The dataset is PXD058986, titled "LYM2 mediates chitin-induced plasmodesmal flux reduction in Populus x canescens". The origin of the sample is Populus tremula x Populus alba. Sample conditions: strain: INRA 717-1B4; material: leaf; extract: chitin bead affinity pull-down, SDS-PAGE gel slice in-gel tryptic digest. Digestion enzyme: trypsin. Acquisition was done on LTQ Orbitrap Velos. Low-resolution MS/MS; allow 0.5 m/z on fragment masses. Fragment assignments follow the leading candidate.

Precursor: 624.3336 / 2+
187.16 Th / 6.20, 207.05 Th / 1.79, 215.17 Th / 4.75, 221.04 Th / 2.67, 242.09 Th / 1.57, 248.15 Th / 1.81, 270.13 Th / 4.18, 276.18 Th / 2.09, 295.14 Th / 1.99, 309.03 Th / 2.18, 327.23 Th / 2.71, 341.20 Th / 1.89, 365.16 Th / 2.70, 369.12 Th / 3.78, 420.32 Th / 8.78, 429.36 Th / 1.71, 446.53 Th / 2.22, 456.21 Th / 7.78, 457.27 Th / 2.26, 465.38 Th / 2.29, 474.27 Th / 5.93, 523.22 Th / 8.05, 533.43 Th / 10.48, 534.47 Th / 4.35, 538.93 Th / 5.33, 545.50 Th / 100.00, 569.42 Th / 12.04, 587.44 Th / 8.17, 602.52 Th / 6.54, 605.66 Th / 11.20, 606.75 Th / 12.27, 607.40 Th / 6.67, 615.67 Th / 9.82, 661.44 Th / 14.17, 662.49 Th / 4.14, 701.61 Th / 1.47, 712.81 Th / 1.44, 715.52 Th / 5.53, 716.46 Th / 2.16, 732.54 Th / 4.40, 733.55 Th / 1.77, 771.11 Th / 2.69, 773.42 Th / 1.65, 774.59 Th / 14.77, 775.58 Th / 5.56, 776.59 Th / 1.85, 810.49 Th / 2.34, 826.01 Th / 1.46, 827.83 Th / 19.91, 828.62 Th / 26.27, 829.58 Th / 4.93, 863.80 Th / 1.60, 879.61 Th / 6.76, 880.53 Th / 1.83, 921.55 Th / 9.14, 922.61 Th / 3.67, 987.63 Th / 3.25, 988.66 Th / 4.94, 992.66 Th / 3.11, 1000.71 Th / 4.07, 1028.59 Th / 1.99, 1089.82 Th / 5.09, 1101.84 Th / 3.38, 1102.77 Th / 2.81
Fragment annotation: 327.23 b4 | 420.32 y3 | 474.27 b5 | 533.43 y4 | 534.47 y4 M+1 | 545.50 y9++ | 569.42 b6-H2O | 587.44 b6 | 615.67 precursor-H2O++ | 661.44 y5 | 662.49 y5 M+1 | 715.52 b7 | 716.46 b7 M+1 | 774.59 y6 | 775.58 y6 M+1 | 810.49 b8-H2O | 828.62 b8 | 829.58 b8 M+1 | 921.55 y7 | 922.61 y7 M+1 | 992.66 y8 | 1000.71 b9 | 1089.82 y9
Best match: SAPAFIQLD[Carbamidomethyl]TK - 0.90
Modified residues: carbamidomethylation on D9 | Elemental formula: C56H90N14O18 | Calculated monoisotopic mass: 1246.6558 Da | Precursor mass error: -2.5 ppm | Bonds covered: 8 of 10 | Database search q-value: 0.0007 | Precursor neutral mass: 1246.653 Da